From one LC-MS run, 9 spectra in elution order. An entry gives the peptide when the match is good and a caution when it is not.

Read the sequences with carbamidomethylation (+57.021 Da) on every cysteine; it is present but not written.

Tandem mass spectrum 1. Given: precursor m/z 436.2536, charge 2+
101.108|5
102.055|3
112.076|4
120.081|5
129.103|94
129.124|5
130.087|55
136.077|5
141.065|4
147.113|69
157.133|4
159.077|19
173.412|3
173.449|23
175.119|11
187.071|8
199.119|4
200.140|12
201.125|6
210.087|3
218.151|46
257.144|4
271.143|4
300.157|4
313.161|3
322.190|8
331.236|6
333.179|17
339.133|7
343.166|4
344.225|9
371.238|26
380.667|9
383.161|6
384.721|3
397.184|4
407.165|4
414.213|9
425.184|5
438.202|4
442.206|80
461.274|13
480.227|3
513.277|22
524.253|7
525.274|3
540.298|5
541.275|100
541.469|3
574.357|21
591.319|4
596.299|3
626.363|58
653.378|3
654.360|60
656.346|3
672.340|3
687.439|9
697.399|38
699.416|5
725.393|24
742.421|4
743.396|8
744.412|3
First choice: [Acetyl]-RNEVIAK
Probability: 0.85
Fragment ions:
101.108|5 "imm(K)"
102.055|3 "imm(E)"
112.076|4 "n/a"
120.081|5 "n/a"
129.103|94 "y1-H2O"
129.124|5 "n/a"
130.087|55 "y1-NH3"
136.077|5 "n/a"
141.065|4 "n/a"
147.113|69 "y1"
157.133|4 "n/a"
159.077|19 "n/a"
173.412|3 "n/a"
173.449|23 "n/a"
175.119|11 "n/a"
187.071|8 "n/a"
199.119|4 "b1"
200.140|12 "y2-H2O"
201.125|6 "y2-NH3"
210.087|3 "n/a"
218.151|46 "y2"
257.144|4 "n/a"
271.143|4 "b4++"
300.157|4 "n/a"
313.161|3 "b2"
322.190|8 "n/a"
331.236|6 "y3"
333.179|17 "n/a"
339.133|7 "n/a"
343.166|4 "n/a"
344.225|9 "n/a"
371.238|26 "n/a"
380.667|9 "n/a"
383.161|6 "n/a"
384.721|3 "n/a"
397.184|4 "n/a"
407.165|4 "n/a"
414.213|9 "a3"
425.184|5 "b3-NH3"
438.202|4 "n/a"
442.206|80 "b3"
461.274|13 "n/a"
480.227|3 "n/a"
513.277|22 "a4"
524.253|7 "b4-NH3"
525.274|3 "n/a"
540.298|5 "n/a"
541.275|100 "b4"
541.469|3 "n/a"
574.357|21 "n/a"
591.319|4 "n/a"
596.299|3 "n/a"
626.363|58 "a5"
653.378|3 "n/a"
654.360|60 "b5"
656.346|3 "n/a"
672.340|3 "n/a"
687.439|9 "n/a"
697.399|38 "a6"
699.416|5 "n/a"
725.393|24 "b6"
742.421|4 "n/a"
743.396|8 "n/a"
744.412|3 "n/a"

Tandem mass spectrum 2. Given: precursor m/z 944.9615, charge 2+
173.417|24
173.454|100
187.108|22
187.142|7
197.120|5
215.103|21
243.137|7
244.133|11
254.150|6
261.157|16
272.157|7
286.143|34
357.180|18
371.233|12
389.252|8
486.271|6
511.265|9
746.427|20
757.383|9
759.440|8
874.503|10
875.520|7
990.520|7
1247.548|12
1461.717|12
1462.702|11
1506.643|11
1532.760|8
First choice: DVAAATLEEDDQELKNK
Probability: 0.90
Fragment ions:
173.417|24 "n/a"
173.454|100 "n/a"
187.108|22 "a2"
187.142|7 "n/a"
197.120|5 "n/a"
215.103|21 "b2"
243.137|7 "n/a"
244.133|11 "y2-NH3"
254.150|6 "n/a"
261.157|16 "y2"
272.157|7 "n/a"
286.143|34 "b3"
357.180|18 "b4"
371.233|12 "int ELK"
389.252|8 "y3"
486.271|6 "n/a"
511.265|9 "n/a"
746.427|20 "n/a"
757.383|9 "n/a"
759.440|8 "y6"
874.503|10 "n/a"
875.520|7 "n/a"
990.520|7 "n/a"
1247.548|12 "n/a"
1461.717|12 "y12"
1462.702|11 "n/a"
1506.643|11 "n/a"
1532.760|8 "y13"

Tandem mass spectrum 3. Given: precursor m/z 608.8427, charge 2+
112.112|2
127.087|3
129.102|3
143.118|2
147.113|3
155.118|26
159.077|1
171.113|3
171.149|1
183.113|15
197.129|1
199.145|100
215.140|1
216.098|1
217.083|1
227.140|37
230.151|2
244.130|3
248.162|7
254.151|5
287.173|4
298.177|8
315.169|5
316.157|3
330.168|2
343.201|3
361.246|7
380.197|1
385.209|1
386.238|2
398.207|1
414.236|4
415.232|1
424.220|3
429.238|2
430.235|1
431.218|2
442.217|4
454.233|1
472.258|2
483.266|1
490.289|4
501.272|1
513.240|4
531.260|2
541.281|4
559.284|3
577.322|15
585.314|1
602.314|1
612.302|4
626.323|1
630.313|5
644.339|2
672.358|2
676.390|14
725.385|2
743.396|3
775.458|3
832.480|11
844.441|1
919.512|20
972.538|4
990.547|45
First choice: [Delta:H(2)C(2)]-TVASGVVSEITK
Probability: 0.70
Fragment ions:
112.112|2 "n/a"
127.087|3 "n/a"
129.102|3 "y1-H2O"
143.118|2 "int VA-CO"
147.113|3 "y1"
155.118|26 "n/a"
159.077|1 "int AS"
171.113|3 "int VA"
171.149|1 "n/a"
183.113|15 "n/a"
197.129|1 "int IT-H2O"
199.145|100 "a2"
215.140|1 "int IT"
216.098|1 "int ASG"
217.083|1 "int SE"
227.140|37 "b2"
230.151|2 "y2-H2O"
244.130|3 "int SGV"
248.162|7 "y2"
254.151|5 "n/a"
287.173|4 "n/a"
298.177|8 "b3"
315.169|5 "int VASG"
316.157|3 "n/a"
330.168|2 "int SEI"
343.201|3 "int SGVV"
361.246|7 "y3"
380.197|1 "n/a"
385.209|1 "b4"
386.238|2 "n/a"
398.207|1 "n/a"
414.236|4 "n/a"
415.232|1 "n/a"
424.220|3 "b5-H2O"
429.238|2 "int VSEI"
430.235|1 "n/a"
431.218|2 "int SEIT"
442.217|4 "n/a"
454.233|1 "n/a"
472.258|2 "n/a"
483.266|1 "n/a"
490.289|4 "y4"
501.272|1 "n/a"
513.240|4 "n/a"
531.260|2 "n/a"
541.281|4 "n/a"
559.284|3 "n/a"
577.322|15 "y5"
585.314|1 "n/a"
602.314|1 "n/a"
612.302|4 "n/a"
626.323|1 "n/a"
630.313|5 "n/a"
644.339|2 "n/a"
672.358|2 "n/a"
676.390|14 "y6"
725.385|2 "n/a"
743.396|3 "n/a"
775.458|3 "y7"
832.480|11 "y8"
844.441|1 "n/a"
919.512|20 "y9"
972.538|4 "y10-H2O"
990.547|45 "y10"

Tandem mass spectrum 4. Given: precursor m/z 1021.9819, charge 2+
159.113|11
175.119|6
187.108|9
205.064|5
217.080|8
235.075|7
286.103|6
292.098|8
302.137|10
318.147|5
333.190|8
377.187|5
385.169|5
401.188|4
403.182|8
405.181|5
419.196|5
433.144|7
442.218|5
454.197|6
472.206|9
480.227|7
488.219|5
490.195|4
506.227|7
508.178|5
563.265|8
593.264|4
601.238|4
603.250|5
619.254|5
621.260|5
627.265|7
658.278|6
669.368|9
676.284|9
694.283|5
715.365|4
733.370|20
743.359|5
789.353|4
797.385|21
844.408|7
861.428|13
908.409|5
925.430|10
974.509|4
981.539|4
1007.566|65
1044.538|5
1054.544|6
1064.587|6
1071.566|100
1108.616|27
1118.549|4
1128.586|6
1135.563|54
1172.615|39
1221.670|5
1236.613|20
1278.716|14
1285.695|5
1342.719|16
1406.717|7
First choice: SVDTSM[Oxidation]GLTPLQGLMM[Dioxidation]GTR
Probability: 0.45
Lower-ranked matches: SVDTSM[Oxidation]GLTPLQGLM[Dioxidation]MGTR 0.40
Too few site-determining ions to place the modification firmly.
Fragment ions (first sequence):
159.113|11 "a2"
175.119|6 "y1"
187.108|9 "b2"
205.064|5 "n/a"
217.080|8 "n/a"
235.075|7 "n/a"
286.103|6 "n/a"
292.098|8 "int SM[Oxidation]G"
302.137|10 "b3"
318.147|5 "int M[Oxidation]GL"
333.190|8 "y3"
377.187|5 "n/a"
385.169|5 "b4-H2O"
401.188|4 "n/a"
403.182|8 "b4"
405.181|5 "int SM[Oxidation]GL"
419.196|5 "int M[Oxidation]GLT"
433.144|7 "n/a"
442.218|5 "n/a"
454.197|6 "n/a"
472.206|9 "b5-H2O"
480.227|7 "n/a"
488.219|5 "n/a"
490.195|4 "n/a"
506.227|7 "n/a"
508.178|5 "n/a"
563.265|8 "n/a"
593.264|4 "n/a"
601.238|4 "n/a"
603.250|5 "n/a"
619.254|5 "b6-H2O"
621.260|5 "n/a"
627.265|7 "y5"
658.278|6 "n/a"
669.368|9 "n/a"
676.284|9 "n/a"
694.283|5 "b7"
715.365|4 "n/a"
733.370|20 "n/a"
743.359|5 "b8-CH4SO"
789.353|4 "b8-H2O"
797.385|21 "n/a"
844.408|7 "b9-CH4SO"
861.428|13 "n/a"
908.409|5 "b9"
925.430|10 "y8"
974.509|4 "n/a"
981.539|4 "n/a"
1007.566|65 "n/a"
1044.538|5 "n/a"
1054.544|6 "b11-CH4SO"
1064.587|6 "n/a"
1071.566|100 "n/a"
1108.616|27 "n/a"
1118.549|4 "b11"
1128.586|6 "n/a"
1135.563|54 "y10"
1172.615|39 "n/a"
1221.670|5 "n/a"
1236.613|20 "y11"
1278.716|14 "n/a"
1285.695|5 "n/a"
1342.719|16 "n/a"
1406.717|7 "y13"

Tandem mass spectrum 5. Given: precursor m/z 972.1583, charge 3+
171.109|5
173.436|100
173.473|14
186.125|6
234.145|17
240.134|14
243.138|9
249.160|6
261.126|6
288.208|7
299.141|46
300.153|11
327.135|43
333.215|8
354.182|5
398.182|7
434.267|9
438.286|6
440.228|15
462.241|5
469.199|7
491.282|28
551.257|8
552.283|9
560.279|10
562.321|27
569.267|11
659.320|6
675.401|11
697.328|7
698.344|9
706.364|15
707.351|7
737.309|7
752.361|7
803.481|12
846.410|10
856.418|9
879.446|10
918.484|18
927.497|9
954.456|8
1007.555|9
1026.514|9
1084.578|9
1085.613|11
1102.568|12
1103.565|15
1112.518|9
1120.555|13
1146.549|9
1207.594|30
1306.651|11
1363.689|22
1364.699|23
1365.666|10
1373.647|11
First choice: YYIEKPIVQGGM[Oxidation]GVGVSW[Oxidation]DQLAGTVSK
Probability: 0.70
Fragment ions:
171.109|5 "n/a"
173.436|100 "n/a"
173.473|14 "n/a"
186.125|6 "n/a"
234.145|17 "y2"
240.134|14 "n/a"
243.138|9 "n/a"
249.160|6 "n/a"
261.126|6 "n/a"
288.208|7 "n/a"
299.141|46 "a2"
300.153|11 "n/a"
327.135|43 "b2"
333.215|8 "y3"
354.182|5 "n/a"
398.182|7 "n/a"
434.267|9 "y4"
438.286|6 "n/a"
440.228|15 "n/a"
462.241|5 "n/a"
469.199|7 "n/a"
491.282|28 "y5"
551.257|8 "b4-H2O"
552.283|9 "y10-NH3++"
560.279|10 "n/a"
562.321|27 "y6"
569.267|11 "b4"
659.320|6 "n/a"
675.401|11 "y7"
697.328|7 "n/a"
698.344|9 "b12++"
706.364|15 "n/a"
707.351|7 "n/a"
737.309|7 "n/a"
752.361|7 "n/a"
803.481|12 "n/a"
846.410|10 "n/a"
856.418|9 "n/a"
879.446|10 "n/a"
918.484|18 "y9"
927.497|9 "n/a"
954.456|8 "n/a"
1007.555|9 "n/a"
1026.514|9 "n/a"
1084.578|9 "n/a"
1085.613|11 "n/a"
1102.568|12 "y10-H2O"
1103.565|15 "y10-H2O 13C"
1112.518|9 "n/a"
1120.555|13 "y10"
1146.549|9 "n/a"
1207.594|30 "y11"
1306.651|11 "y12"
1363.689|22 "y13"
1364.699|23 "y13 13C"
1365.666|10 "n/a"
1373.647|11 "n/a"

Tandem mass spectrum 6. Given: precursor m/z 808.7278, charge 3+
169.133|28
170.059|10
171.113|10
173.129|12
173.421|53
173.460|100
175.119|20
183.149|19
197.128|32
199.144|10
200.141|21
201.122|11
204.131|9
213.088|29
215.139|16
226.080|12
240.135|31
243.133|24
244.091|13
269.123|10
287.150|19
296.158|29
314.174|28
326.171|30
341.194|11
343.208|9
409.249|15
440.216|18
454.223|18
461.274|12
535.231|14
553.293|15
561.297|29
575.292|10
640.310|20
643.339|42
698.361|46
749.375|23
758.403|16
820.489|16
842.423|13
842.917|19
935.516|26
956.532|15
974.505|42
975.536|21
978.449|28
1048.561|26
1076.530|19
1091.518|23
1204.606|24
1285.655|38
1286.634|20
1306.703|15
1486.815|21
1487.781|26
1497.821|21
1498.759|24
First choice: ATNPLDQWPDPDVYIHAASGQK at M+1
Probability: 0.90
Fragment ions:
169.133|28 "n/a"
170.059|10 "n/a"
171.113|10 "n/a"
173.129|12 "n/a"
173.421|53 "n/a"
173.460|100 "n/a"
175.119|20 "n/a"
183.149|19 "n/a"
197.128|32 "n/a"
199.144|10 "n/a"
200.141|21 "n/a"
201.122|11 "n/a"
204.131|9 "n/a"
213.088|29 "n/a"
215.139|16 "n/a"
226.080|12 "n/a"
240.135|31 "n/a"
243.133|24 "n/a"
244.091|13 "n/a"
269.123|10 "b3-H2O"
287.150|19 "n/a"
296.158|29 "n/a"
314.174|28 "n/a"
326.171|30 "n/a"
341.194|11 "n/a"
343.208|9 "n/a"
409.249|15 "n/a"
440.216|18 "n/a"
454.223|18 "n/a"
461.274|12 "n/a"
535.231|14 "n/a"
553.293|15 "n/a"
561.297|29 "y6"
575.292|10 "n/a"
640.310|20 "n/a"
643.339|42 "y12++"
698.361|46 "y7"
749.375|23 "y14++"
758.403|16 "n/a"
820.489|16 "n/a"
842.423|13 "y15++"
842.917|19 "n/a"
935.516|26 "n/a"
956.532|15 "n/a"
974.505|42 "y9"
975.536|21 "n/a"
978.449|28 "n/a"
1048.561|26 "n/a"
1076.530|19 "n/a"
1091.518|23 "n/a"
1204.606|24 "n/a"
1285.655|38 "y12"
1286.634|20 "n/a"
1306.703|15 "n/a"
1486.815|21 "n/a"
1487.781|26 "n/a"
1497.821|21 "n/a"
1498.759|24 "n/a"

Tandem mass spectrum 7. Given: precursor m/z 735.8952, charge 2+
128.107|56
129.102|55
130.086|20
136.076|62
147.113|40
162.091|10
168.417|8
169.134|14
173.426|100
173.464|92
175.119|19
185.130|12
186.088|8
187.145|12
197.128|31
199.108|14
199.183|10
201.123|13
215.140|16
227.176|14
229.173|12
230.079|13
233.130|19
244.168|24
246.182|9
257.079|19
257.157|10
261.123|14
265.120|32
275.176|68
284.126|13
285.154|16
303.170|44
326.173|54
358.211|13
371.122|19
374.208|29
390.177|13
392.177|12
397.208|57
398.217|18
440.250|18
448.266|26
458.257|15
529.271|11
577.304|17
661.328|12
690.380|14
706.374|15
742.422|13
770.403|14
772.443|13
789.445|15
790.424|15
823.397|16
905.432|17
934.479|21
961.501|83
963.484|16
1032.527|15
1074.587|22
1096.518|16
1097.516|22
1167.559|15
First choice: [Delta:H(2)C(2)]-LGEAIGDVIVESSR
Probability: 0.90
Fragment ions:
128.107|56 "n/a"
129.102|55 "n/a"
130.086|20 "n/a"
136.076|62 "n/a"
147.113|40 "n/a"
162.091|10 "n/a"
168.417|8 "n/a"
169.134|14 "a2"
173.426|100 "n/a"
173.464|92 "n/a"
175.119|19 "y1"
185.130|12 "n/a"
186.088|8 "n/a"
187.145|12 "n/a"
197.128|31 "b2"
199.108|14 "n/a"
199.183|10 "n/a"
201.123|13 "n/a"
215.140|16 "n/a"
227.176|14 "n/a"
229.173|12 "n/a"
230.079|13 "n/a"
233.130|19 "n/a"
244.168|24 "n/a"
246.182|9 "n/a"
257.079|19 "n/a"
257.157|10 "n/a"
261.123|14 "n/a"
265.120|32 "n/a"
275.176|68 "n/a"
284.126|13 "n/a"
285.154|16 "n/a"
303.170|44 "n/a"
326.173|54 "b3"
358.211|13 "n/a"
371.122|19 "n/a"
374.208|29 "n/a"
390.177|13 "n/a"
392.177|12 "n/a"
397.208|57 "b4"
398.217|18 "n/a"
440.250|18 "n/a"
448.266|26 "n/a"
458.257|15 "n/a"
529.271|11 "y10-NH3++"
577.304|17 "y5"
661.328|12 "n/a"
690.380|14 "y6"
706.374|15 "n/a"
742.422|13 "n/a"
770.403|14 "n/a"
772.443|13 "n/a"
789.445|15 "y7"
790.424|15 "n/a"
823.397|16 "n/a"
905.432|17 "n/a"
934.479|21 "n/a"
961.501|83 "y9"
963.484|16 "n/a"
1032.527|15 "n/a"
1074.587|22 "y10"
1096.518|16 "n/a"
1097.516|22 "n/a"
1167.559|15 "n/a"

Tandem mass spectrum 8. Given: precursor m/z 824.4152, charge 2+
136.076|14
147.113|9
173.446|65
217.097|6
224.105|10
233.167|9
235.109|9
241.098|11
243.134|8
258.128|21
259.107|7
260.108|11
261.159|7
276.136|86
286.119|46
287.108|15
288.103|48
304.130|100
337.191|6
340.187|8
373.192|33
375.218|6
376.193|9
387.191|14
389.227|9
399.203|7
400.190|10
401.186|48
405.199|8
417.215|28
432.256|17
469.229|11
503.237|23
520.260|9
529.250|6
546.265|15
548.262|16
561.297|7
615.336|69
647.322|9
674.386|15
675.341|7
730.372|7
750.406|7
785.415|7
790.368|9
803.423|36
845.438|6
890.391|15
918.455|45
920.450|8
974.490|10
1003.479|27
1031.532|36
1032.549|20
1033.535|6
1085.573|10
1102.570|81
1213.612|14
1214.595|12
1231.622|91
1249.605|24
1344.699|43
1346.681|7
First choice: [Acetyl]-NFLEALDELEREK
Probability: 0.40
Fragment ions:
136.076|14 "n/a"
147.113|9 "y1"
173.446|65 "n/a"
217.097|6 "n/a"
224.105|10 "n/a"
233.167|9 "int FL-CO"
235.109|9 "n/a"
241.098|11 "n/a"
243.134|8 "int LE"
258.128|21 "n/a"
259.107|7 "n/a"
260.108|11 "n/a"
261.159|7 "int FL"
276.136|86 "a2"
286.119|46 "b2-H2O"
287.108|15 "b2-NH3"
288.103|48 "n/a"
304.130|100 "b2"
337.191|6 "n/a"
340.187|8 "n/a"
373.192|33 "n/a"
375.218|6 "n/a"
376.193|9 "n/a"
387.191|14 "n/a"
389.227|9 "n/a"
399.203|7 "b3-H2O"
400.190|10 "b3-NH3"
401.186|48 "n/a"
405.199|8 "n/a"
417.215|28 "b3"
432.256|17 "y3"
469.229|11 "n/a"
503.237|23 "n/a"
520.260|9 "n/a"
529.250|6 "n/a"
546.265|15 "b4"
548.262|16 "n/a"
561.297|7 "y4"
615.336|69 "n/a"
647.322|9 "n/a"
674.386|15 "y5"
675.341|7 "n/a"
730.372|7 "b6"
750.406|7 "n/a"
785.415|7 "y6-H2O"
790.368|9 "n/a"
803.423|36 "y6"
845.438|6 "n/a"
890.391|15 "n/a"
918.455|45 "y7"
920.450|8 "n/a"
974.490|10 "n/a"
1003.479|27 "n/a"
1031.532|36 "y8"
1032.549|20 "n/a"
1033.535|6 "n/a"
1085.573|10 "n/a"
1102.570|81 "y9"
1213.612|14 "y10-H2O"
1214.595|12 "y10-NH3"
1231.622|91 "y10"
1249.605|24 "n/a"
1344.699|43 "y11"
1346.681|7 "n/a"

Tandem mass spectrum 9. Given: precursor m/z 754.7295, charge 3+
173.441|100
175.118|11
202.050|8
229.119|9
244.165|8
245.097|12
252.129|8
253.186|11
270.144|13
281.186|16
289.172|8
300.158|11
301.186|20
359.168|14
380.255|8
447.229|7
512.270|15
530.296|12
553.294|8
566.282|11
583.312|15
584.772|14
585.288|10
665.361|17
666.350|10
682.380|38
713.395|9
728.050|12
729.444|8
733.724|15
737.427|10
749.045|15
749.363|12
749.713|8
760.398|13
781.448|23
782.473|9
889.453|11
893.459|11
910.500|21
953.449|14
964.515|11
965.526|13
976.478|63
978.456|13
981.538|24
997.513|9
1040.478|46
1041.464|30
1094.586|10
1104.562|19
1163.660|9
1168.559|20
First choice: [Delta:H(2)C(2)]-KDIEAVVEALKSEFM[Oxidation]TQGPK
Probability: 0.90
Fragment ions:
173.441|100 "n/a"
175.118|11 "n/a"
202.050|8 "n/a"
229.119|9 "n/a"
244.165|8 "y2"
245.097|12 "n/a"
252.129|8 "n/a"
253.186|11 "n/a"
270.144|13 "b2"
281.186|16 "n/a"
289.172|8 "n/a"
300.158|11 "int EAV"
301.186|20 "y3"
359.168|14 "n/a"
380.255|8 "n/a"
447.229|7 "b8-NH3++"
512.270|15 "b4"
530.296|12 "y5"
553.294|8 "n/a"
566.282|11 "b5-NH3"
583.312|15 "b5"
584.772|14 "n/a"
585.288|10 "n/a"
665.361|17 "b6-NH3"
666.350|10 "n/a"
682.380|38 "b6"
713.395|9 "n/a"
728.050|12 "n/a"
729.444|8 "n/a"
733.724|15 "n/a"
737.427|10 "n/a"
749.045|15 "prec-NH3+++"
749.363|12 "n/a"
749.713|8 "n/a"
760.398|13 "y7-CH4SO"
781.448|23 "b7"
782.473|9 "n/a"
889.453|11 "n/a"
893.459|11 "b8-NH3"
910.500|21 "b8"
953.449|14 "y8"
964.515|11 "b9-NH3"
965.526|13 "b9-NH3 13C"
976.478|63 "y9-CH4SO"
978.456|13 "n/a"
981.538|24 "b9"
997.513|9 "n/a"
1040.478|46 "y9"
1041.464|30 "n/a"
1094.586|10 "n/a"
1104.562|19 "n/a"
1163.660|9 "n/a"
1168.559|20 "y10"

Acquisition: The sample under study is from Fusobacterium nucleatum subsp. nucleatum ATCC 23726. The proteins were cleaved with trypsin. The fragmentation method was HCD, and the measurements were made on Orbitrap Fusion.